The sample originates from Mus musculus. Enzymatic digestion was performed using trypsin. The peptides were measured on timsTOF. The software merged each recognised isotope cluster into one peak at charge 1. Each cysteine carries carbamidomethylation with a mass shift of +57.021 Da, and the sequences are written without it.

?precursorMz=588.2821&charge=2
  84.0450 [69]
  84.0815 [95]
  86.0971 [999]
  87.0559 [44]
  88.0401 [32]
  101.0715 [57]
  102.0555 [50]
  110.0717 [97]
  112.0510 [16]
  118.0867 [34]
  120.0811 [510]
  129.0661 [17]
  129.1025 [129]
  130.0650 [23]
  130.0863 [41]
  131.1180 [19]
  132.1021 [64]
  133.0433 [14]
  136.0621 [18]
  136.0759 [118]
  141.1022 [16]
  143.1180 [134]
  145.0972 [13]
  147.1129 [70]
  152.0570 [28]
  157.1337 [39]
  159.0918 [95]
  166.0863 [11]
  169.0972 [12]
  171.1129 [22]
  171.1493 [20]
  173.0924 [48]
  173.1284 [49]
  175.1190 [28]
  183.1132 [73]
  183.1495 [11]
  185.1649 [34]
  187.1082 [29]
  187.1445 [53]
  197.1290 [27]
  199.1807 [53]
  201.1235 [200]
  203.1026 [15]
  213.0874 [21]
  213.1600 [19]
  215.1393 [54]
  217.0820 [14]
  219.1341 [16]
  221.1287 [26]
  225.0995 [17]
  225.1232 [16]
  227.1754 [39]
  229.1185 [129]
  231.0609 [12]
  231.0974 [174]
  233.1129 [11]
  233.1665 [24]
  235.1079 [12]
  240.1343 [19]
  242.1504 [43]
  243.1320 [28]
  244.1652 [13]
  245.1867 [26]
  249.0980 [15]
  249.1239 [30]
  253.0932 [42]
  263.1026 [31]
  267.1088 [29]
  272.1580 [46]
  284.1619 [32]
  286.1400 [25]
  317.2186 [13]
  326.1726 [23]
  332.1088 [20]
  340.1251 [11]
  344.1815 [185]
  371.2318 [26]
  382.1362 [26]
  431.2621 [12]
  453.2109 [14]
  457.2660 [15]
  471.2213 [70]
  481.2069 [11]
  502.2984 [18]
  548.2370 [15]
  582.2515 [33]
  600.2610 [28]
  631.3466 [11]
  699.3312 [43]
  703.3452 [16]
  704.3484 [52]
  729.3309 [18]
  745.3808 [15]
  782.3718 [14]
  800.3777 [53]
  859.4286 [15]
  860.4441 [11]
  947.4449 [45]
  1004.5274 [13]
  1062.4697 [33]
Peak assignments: 132.1021 (y1+ +L), 219.1341 (y2+ +S), 471.2213 (y4+ +HD), 600.2610 (y5+ +E), 699.3312 (y6+ +V), 800.3777 (y7+ +T), 947.4449 (y8+ +F), 1062.4697 (y9+ +D), 229.1185 (b2+ +LD), 453.2109 (y4-H2O+), 582.2515 (y5-H2O+), 782.3718 (y7-H2O+), 201.1235 (a2+), 221.1287 (int(FT-CO)), 225.0995 (int(HD-CO)), 235.1079 (int(DF-CO)), 249.0980 (int(EH-H2O)), 249.1239 (int(FT)), 253.0932 (int(HD)), 263.1026 (int(DF)), 267.1088 (int(EH)), 340.1251 (int(HDS)), 382.1362 (int(EHD)), 481.2069 (int(VEHD)), 84.0450 (imm(E-H2O)), 86.0971 (imm(L/I)), 88.0401 (imm(D)), 102.0555 (imm(E)), 110.0717 (imm(H)), 120.0811 (imm(F))
First choice: LDFTVEHDSL
Confidence: 0.99
Formula: C52H78N12O19
Theoretical neutral mass: 1174.5506 Da
Precursor mass error: -0.8 ppm
Cleavages seen: 8 of 9
Protein match: BOS complex subunit NOMO1 (Nomo1, Q6GQT9)
Location: 301-310
Precursor neutral mass: 1174.550 Da
Termini: one end was not made by the enzyme
Residues whose order the peaks leave open: H7-D8